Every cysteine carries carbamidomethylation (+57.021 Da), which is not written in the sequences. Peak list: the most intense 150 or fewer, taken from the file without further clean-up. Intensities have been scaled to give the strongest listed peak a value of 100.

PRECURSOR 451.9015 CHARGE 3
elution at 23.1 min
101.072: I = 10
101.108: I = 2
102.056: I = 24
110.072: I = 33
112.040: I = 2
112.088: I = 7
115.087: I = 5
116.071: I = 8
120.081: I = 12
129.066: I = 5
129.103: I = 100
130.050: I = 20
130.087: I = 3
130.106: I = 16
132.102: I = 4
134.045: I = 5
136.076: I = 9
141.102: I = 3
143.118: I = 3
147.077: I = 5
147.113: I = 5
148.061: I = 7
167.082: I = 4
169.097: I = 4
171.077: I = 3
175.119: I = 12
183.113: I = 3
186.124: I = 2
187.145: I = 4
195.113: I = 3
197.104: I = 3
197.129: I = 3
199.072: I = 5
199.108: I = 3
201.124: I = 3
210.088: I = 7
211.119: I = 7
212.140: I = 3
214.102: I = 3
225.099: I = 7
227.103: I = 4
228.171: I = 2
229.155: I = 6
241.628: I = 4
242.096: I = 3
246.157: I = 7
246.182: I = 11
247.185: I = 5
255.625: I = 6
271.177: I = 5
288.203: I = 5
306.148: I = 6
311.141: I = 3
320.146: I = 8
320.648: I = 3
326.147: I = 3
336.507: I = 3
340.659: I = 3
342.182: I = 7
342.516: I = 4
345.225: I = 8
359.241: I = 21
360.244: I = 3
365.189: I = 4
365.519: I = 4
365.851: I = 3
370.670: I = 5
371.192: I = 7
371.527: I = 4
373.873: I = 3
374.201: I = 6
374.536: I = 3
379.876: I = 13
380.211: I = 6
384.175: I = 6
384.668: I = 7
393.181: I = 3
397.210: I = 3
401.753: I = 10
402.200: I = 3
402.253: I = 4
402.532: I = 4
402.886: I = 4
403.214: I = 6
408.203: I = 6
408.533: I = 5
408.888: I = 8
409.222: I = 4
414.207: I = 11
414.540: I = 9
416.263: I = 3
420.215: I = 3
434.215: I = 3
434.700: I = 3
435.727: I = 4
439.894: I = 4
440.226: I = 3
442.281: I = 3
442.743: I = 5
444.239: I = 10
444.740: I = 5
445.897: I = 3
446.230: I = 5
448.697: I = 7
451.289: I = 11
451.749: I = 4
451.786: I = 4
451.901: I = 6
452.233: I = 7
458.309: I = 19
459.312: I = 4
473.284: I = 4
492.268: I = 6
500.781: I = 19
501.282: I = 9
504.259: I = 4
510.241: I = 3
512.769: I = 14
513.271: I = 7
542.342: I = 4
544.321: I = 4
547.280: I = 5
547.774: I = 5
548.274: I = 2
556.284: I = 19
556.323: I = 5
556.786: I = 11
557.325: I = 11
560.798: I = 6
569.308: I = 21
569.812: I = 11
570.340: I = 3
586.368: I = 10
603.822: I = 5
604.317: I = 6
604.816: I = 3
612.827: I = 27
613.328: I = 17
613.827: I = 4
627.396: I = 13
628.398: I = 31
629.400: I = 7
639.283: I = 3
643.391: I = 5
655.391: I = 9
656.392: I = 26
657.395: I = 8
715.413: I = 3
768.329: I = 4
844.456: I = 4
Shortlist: {"(+42.01)-SSHREEQVARL": "confident"}
Modified residues: acetylation on the N-terminus; Molecular formula: C55H92N20O20; Calculated monoisotopic mass: 1352.6797 Da; Matched intensity: 36%; Bond coverage: 10 of 10; Residues whose order the peaks leave open: none
Identified fragments:
  110.072 Imm-H
  612.827 y_10++
  102.056 a_1+
  359.241 y_3+
  569.308 y_9++
  130.050 b_1+
  458.309 y_4+
  500.781 y_8++
  613.328 y_10++ M+1
  379.876 y_9+++
  569.812 y_9++ M+1
  586.368 y_5+
  101.072 Imm-Q
  501.282 y_8++ M+1
  408.888 y_10+++
  320.146 b_5++
  448.697 b_7++
  452.233 precursor+++ M+1
  384.668 b_6++
  112.088 Imm-R-NH3
  255.625 b_4++
  451.901 precursor+++
  560.798 y_9-NH3++
  604.317 y_10-NH3++
  380.211 y_9+++ M+1
  492.268 y_8-NH3++
  199.072 b_2-H2O+
  288.203 y_2+
  603.822 y_10-H2O++
  446.230 precursor-NH3+++
  271.177 y_2-NH3+
  132.102 y_1+
  409.222 y_10+++ M+1
  768.329 b_6+
  459.312 y_4+ M+1
  613.827 y_10++ M+2
  844.456 y_7+
  639.283 b_5+
  604.816 y_10-NH3++ M+1
  445.897 precursor-H2O+++
  715.413 y_6+
  360.244 y_3+ M+1
  510.241 b_4+
  320.648 b_5++ M+1
  311.141 b_5-H2O++
  326.147 a_3+

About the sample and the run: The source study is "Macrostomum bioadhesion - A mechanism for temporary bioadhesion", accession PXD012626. The origin of the sample is Macrostomum lignano. Conditions of this sample: strain: DV1; material: tail tissue; extract: deglycosylated. Proteolytic enzyme: Lys-N. Fragmentation: HCD; instrument: Q Exactive.